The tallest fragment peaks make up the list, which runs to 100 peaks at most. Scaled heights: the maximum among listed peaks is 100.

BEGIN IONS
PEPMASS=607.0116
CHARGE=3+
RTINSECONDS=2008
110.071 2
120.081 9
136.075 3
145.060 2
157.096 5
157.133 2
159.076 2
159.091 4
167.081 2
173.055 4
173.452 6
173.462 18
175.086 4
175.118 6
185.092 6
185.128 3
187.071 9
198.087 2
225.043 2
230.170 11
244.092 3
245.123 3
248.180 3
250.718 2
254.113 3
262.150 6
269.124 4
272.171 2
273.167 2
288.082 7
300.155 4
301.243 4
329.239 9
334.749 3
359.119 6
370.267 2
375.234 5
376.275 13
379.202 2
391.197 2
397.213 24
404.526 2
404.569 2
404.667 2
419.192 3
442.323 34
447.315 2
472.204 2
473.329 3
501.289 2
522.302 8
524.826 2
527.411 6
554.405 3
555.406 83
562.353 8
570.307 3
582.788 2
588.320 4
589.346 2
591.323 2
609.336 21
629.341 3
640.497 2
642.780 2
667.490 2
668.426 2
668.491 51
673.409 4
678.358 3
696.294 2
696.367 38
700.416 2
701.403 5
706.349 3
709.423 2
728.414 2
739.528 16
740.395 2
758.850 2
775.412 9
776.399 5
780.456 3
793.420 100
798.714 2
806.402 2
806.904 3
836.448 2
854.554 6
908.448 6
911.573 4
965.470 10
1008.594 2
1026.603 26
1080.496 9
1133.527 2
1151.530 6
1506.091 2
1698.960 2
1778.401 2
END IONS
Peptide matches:
1) (tmt)-VLILADGDPSSFLSR	0.99
Mods: a TMT 6/10/11-plex tag on the N-terminus
Error: +2.2 ppm
Matched intensity: 78%
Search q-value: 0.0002
Source protein: Spermatogenesis-associated protein 20 (SPATA20, Q8TB22)
Location: 731-745
Protein's organism: Homo sapiens
Observed mass: 1818.013 Da
Residues whose order the peaks leave open: none
Peak annotations: 120.08 -> F immonium, 145.06 -> int(DG-CO), 157.10 -> int(PS-CO), 157.13 -> int(LA-CO), 159.08 -> int(AD-CO), 167.08 -> int(PS-H2O), 173.06 -> int(DG), 175.12 -> y1, 185.09 -> int(PS), 185.13 -> int(LA), 187.07 -> int(AD), 230.17 -> cleaved tag, 244.09 -> int(ADG), 245.12 -> y2-NH3, 262.15 -> y2, 288.08 -> int(DGD), 300.16 -> int(LAD), 301.24 -> a1, 329.24 -> b1, 359.12 -> int(ADGD), 375.23 -> y3, 397.21 -> y7²⁺, 419.19 -> int(PSSF), 442.32 -> b2, 522.30 -> y4, 527.41 -> a3, 555.41 -> b3, 591.32 -> y5-H2O, 609.34 -> y5, 640.50 -> a4, 668.49 -> b4, 678.36 -> y6-H2O, 696.37 -> y6, 739.53 -> b5, 775.41 -> y7-H2O, 776.40 -> y7-NH3, 793.42 -> y7, 854.55 -> b6, 908.45 -> y8, 911.57 -> b7, 965.47 -> y9, 1008.59 -> b8-H2O, 1026.60 -> b8, 1080.50 -> y10, 1133.53 -> y11-H2O, 1151.53 -> y11

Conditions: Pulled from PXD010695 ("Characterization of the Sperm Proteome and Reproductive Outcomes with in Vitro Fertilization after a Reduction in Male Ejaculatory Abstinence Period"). Biological source: Homo sapiens. Recorded for this sample: material: sperm from semen; clinical group: normal. Proteolytic enzyme: trypsin. How were the spectra acquired? On Orbitrap Fusion, using HCD.